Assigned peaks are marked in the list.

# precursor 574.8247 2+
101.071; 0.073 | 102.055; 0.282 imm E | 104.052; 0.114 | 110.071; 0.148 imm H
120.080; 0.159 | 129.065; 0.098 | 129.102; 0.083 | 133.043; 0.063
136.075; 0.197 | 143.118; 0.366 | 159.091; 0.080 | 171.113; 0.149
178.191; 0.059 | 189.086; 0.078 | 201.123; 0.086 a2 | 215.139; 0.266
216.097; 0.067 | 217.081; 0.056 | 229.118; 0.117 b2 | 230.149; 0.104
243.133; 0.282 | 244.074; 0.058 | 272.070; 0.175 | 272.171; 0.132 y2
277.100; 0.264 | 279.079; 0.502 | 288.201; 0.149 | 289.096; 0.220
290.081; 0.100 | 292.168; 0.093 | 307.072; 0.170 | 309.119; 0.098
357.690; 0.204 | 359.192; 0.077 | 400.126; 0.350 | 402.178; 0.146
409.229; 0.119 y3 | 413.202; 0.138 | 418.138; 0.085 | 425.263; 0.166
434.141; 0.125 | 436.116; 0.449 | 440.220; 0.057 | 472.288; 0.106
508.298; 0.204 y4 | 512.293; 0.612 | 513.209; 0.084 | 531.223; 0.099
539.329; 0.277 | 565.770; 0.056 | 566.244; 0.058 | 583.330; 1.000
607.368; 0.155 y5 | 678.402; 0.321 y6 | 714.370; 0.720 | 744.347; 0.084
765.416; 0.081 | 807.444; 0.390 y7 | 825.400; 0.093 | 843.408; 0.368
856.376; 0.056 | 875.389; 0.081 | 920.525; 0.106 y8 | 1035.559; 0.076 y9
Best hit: LDIEAVVHPR [99%]
Formula: C51H85N15O15; Precursor mass error: -0.1 ppm; Intensity explained: 18%; Bond coverage: 8 of 9; Measured neutral mass: 1147.635 Da; Residues whose order the peaks leave open: P9-R10

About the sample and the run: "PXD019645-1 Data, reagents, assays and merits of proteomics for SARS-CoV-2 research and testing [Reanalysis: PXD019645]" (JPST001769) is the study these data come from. The proteins underwent trypsin digestion. The measurements were made on Orbitrap Fusion Lumos.